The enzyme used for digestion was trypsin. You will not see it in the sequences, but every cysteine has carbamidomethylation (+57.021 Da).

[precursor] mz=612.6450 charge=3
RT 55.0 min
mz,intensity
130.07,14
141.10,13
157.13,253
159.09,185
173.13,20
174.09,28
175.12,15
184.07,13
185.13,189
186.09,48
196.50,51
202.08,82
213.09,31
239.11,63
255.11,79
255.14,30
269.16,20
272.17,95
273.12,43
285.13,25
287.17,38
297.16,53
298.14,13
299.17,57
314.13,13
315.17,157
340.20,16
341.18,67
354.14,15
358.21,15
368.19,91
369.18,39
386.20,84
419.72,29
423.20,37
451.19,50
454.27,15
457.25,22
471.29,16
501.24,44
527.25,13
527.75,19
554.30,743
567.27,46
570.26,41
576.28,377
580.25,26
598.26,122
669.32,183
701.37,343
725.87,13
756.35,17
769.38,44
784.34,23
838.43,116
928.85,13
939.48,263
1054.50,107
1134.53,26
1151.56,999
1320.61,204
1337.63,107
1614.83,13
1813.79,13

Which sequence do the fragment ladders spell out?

Neutral precursor mass: 1834.913 Da, from m/z 612.6450 at charge 3+.

y fragments, read from the C-terminus, starting with one water and one proton (19.018):
y1 175.12: +156.10 = R
y2 272.17: +97.05 = P
y4 457.25: +185.08 = a gap that could be A + N, or G + Q
y5 554.30: +97.05 = P
y6 701.37: +147.07 = F
y7 838.43: +137.06 = H
y8 939.48: +101.05 = T
y9 1054.50: +115.02 = D
y10 1151.56: +97.06 = P
y11 1337.63: +186.07 = W
MH+ exceeds the last y ion by 498.29, corresponding to an unassigned stretch

Start at 1.007 (a proton) and follow the b series from the N-terminus:
b2 185.13: +184.12 = a gap that could be A + L/I
b3 299.17: +114.04 = N
b4 386.20: +87.03 = S

Given the precursor mass, the b ion at 386.20 and the y ion at 1337.63 break bonds that are 113.10 apart: L/I

Putting the steps together: <184.12>NSLWPDTHFP<185.08>PR. This is not a full sequence. L is written for L/I.

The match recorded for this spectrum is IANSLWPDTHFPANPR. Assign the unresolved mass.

IA weighs 184.121, for the gap of 184.12.
AN weighs 185.080, for the gap of 185.08.
Whole peptide: calculated 1834.911 Da, measured 1834.913.

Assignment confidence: 99%
Labelled peaks: 175.12 [y(1)], 272.17 [y(2)], 457.25 [y(4)], 554.30 [y(5)], 701.37 [y(6)], 838.43 [y(7)], 419.72 [y(7)²⁺], 939.48 [y(8)], 1054.50 [y(9)], 527.75 [y(9)²⁺], 1151.56 [y(10)], 576.28 [y(10)²⁺], 1337.63 [y(11)], 669.32 [y(11)²⁺], 769.38 [y(13)²⁺], 185.13 [b(2)], 299.17 [b(3)], 386.20 [b(4)], 725.87 [b(13)²⁺], 255.14 [y(2)-NH3], 1134.53 [y(10)-NH3], 567.27 [y(10)-H2O²⁺], 1320.61 [y(11)-NH3], 368.19 [b(4)-H2O], 369.18 [b(4)-NH3], 157.13 [a(2)], 358.21 [a(4)], 174.09 [int. NS-CO], 184.07 [int. NS-H2O], 186.09 [int. AN], 202.08 [int. NS], 213.09 [int. PD], 239.11 [int. TH], 255.11 [int. ANS-H2O], 273.12 [int. ANS], 285.13 [int. HF], 297.16 [int. NSL-H2O], 314.13 [int. PDT], 315.17 [int. NSL], 354.14 [int. DTH], 451.19 [int. PDTH], 501.24 [int. NSLW], 598.26 [int. PDTHF], 159.09 [imm(W)]